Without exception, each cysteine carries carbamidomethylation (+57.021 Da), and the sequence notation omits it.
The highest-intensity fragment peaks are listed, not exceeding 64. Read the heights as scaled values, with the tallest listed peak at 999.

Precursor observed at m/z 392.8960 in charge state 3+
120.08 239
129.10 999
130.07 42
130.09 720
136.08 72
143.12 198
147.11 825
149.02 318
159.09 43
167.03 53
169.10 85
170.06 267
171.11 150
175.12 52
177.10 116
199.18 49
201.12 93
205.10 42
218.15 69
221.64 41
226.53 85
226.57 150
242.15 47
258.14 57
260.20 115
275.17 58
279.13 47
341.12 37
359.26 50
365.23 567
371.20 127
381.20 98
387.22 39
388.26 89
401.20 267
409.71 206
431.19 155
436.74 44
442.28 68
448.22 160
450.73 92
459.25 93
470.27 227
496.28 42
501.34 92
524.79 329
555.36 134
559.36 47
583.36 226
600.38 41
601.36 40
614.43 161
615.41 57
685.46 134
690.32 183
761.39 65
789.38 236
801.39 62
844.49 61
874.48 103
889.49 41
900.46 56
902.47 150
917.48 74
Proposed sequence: KGFDVRDVIK [near certain, 99%]
PTMs: none | Elemental formula: C53H89N15O15 | Monoisotopic mass: 1175.6663 Da | Precursor error: -0.1 ppm | Backbone bonds with an ion: 7 of 9 | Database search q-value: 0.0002 | Protein match: Methylmalonyl-CoA carboxyltransferase (CBS1_05640, A0AAE5XBQ1) | Protein positions: 279-288 | Organism: Fervidobacterium changbaicum
What each peak is:
147.11	y1 +K
260.20	y2 +I
359.26	y3 +V
365.23	y6^2+ +VRD
844.49	y7 +D
496.28	y8^2+ +F
524.79	y9^2+ +G
448.22	b4
409.71	b7^2+ +VRD
917.48	b8 +V
459.25	b8^2+
129.10	y1-H2O
130.09	y1-NH3
169.10	b2-NH3
431.19	b4-NH3
801.39	b7-NH3
401.20	b7-NH3^2+
900.46	b8-NH3
450.73	b8-NH3^2+
889.49	a8
387.22	precursor-NH3^3+
177.10	internal-GF-CO
205.10	internal-GF
371.20	internal-DVR
470.27	internal-VRDV
120.08	Imm-F

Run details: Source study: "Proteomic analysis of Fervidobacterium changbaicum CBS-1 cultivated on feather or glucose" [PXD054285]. This sample is of Fervidobacterium changbaicum origin. Cleaved with trypsin. Recorded on Orbitrap Exploris 480.